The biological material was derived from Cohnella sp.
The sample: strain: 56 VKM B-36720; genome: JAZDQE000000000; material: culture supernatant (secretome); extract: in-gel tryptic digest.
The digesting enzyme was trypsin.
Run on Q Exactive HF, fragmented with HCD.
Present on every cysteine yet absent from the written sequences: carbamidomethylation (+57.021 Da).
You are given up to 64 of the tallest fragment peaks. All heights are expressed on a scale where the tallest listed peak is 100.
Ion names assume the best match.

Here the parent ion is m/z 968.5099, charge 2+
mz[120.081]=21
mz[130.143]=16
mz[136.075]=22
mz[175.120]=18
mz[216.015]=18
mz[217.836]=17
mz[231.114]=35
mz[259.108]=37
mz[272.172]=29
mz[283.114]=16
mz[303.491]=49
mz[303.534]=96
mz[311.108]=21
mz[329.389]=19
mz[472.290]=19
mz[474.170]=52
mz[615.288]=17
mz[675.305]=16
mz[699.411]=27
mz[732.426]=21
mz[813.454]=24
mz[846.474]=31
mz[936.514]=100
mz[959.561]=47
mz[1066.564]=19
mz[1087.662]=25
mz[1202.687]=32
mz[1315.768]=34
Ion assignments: 175.120 [y1+], 272.172 [y2+], 472.290 [y4+], 699.411 [y6+], 846.474 [y7+], 959.561 [y8+], 1087.662 [y9+], 1202.687 [y10+], 1315.768 [y11+], 813.454 [y13++], 311.108 [b2+], 474.170 [b3+], 283.114 [a2+], 120.081 [imm(F)], 136.075 [imm(Y)]
Interpretation: M[+15.9949]YYFLDKLFNISLPR
Match probability: 0.99
Modifications: oxidation on M1 | Formula: C93H138N20O23S | Calculated monoisotopic mass: 1934.9964 Da | Mass error: +4.5 ppm | Cleavages seen: 11 of 14 | Source protein: Large ribosomal subunit protein uL5 (rplE, A0ABT6T991) | Residues: 97-111 | Stretches of unproven order: M1-Y2, N10-I11, S12-L13